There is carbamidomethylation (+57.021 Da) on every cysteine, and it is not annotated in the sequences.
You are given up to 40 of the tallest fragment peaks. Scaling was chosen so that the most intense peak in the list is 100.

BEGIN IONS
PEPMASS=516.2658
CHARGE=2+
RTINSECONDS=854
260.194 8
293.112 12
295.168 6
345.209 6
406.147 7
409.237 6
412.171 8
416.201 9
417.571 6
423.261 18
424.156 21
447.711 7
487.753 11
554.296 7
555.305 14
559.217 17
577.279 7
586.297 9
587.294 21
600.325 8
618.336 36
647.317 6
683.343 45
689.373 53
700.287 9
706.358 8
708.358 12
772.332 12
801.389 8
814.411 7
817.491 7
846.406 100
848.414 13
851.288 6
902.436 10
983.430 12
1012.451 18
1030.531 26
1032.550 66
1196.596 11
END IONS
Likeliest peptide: GKYEMYLK
Match confidence: almost certain
Mods: none
Formula: C48H74N10O13S
Theoretical neutral mass: 1030.5158 Da
Precursor mass error: +1.3 ppm
Bond coverage: 6 of 7
Peak assignments:
260.194: y2
423.261: y3
424.156: internal-YEM
487.753: y7^2
554.296: y4
683.343: y5
772.332: b6
846.406: y6

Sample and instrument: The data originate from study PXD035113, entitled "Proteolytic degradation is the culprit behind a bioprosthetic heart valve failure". The sample material stems from Homo sapiens. Enzyme: trypsin. Data were collected on maXis.